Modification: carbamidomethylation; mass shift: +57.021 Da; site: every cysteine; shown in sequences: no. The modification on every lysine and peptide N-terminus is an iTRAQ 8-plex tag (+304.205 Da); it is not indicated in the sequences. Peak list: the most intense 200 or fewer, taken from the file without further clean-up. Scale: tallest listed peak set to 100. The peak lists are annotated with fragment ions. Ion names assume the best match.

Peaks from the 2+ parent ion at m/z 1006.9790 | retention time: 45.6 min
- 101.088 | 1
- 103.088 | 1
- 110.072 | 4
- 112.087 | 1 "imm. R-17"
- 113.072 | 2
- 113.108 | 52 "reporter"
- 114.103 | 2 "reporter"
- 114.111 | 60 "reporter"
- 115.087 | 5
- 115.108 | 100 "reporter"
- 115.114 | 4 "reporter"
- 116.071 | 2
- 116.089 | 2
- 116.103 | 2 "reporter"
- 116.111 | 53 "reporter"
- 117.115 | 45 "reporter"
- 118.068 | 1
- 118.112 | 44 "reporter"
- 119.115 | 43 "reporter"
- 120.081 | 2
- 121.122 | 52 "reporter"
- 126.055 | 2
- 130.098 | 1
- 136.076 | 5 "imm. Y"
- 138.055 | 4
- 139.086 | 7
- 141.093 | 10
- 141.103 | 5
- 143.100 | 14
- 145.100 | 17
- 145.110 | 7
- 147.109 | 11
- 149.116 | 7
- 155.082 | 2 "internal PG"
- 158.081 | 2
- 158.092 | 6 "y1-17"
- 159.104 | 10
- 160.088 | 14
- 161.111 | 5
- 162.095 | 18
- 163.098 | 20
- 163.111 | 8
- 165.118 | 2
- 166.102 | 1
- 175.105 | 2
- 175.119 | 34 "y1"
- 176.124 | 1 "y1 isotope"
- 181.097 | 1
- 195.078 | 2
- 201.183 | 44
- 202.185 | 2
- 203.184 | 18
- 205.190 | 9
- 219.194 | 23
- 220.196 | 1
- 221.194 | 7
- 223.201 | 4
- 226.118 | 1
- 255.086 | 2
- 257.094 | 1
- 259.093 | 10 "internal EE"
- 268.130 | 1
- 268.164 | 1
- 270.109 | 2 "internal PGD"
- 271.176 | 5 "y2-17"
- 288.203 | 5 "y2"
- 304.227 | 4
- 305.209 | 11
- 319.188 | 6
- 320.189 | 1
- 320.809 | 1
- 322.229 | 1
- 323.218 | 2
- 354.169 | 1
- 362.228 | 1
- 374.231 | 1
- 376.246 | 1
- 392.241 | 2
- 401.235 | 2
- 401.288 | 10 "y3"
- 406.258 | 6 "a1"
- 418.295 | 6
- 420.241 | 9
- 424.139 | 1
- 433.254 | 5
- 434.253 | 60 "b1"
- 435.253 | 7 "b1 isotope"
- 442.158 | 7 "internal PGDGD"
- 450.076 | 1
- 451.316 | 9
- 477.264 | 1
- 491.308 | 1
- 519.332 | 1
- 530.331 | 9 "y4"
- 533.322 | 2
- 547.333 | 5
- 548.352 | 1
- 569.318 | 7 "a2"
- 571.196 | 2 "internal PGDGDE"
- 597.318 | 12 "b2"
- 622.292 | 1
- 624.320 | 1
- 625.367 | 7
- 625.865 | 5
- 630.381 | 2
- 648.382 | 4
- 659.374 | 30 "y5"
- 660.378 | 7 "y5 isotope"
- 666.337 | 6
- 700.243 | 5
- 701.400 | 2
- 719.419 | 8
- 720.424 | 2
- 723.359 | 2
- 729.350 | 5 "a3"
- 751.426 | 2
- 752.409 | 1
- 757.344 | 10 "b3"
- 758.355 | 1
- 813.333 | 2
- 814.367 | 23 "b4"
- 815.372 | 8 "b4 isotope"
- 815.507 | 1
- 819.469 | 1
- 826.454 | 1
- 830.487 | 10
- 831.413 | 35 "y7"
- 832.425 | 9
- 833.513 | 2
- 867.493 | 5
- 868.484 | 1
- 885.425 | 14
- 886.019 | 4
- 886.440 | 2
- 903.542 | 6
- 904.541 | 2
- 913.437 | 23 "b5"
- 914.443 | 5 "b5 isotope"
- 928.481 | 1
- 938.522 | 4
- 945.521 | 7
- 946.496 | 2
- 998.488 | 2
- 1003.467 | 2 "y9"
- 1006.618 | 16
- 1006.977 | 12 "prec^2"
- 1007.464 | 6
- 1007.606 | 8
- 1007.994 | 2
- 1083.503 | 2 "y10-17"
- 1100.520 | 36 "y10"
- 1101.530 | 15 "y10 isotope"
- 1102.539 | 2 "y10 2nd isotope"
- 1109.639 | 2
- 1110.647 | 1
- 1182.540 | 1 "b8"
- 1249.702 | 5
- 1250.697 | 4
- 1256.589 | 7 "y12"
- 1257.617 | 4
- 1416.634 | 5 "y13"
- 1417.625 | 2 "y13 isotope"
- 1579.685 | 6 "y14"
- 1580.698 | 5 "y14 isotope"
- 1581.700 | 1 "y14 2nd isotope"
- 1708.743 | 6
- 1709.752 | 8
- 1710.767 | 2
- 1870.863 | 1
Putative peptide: EYCGVPGDGDEELLR
Reliability: 99%
Other candidates: none
Modifications: only the fixed ones; Precursor error: -1.5 ppm; Intensity explained: 61%; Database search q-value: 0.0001; Protein: Protein AMBP (AMBP, P02760); Location: 335-349; Protein's organism: Homo sapiens; Observed mass: 2011.943 Da

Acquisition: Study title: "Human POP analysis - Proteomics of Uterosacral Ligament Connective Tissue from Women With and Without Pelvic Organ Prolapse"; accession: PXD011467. Organism of origin: Homo sapiens. The sample: material: uterosacral ligament connective tissue. The proteins underwent trypsin digestion. Note that the instrument was Q Exactive.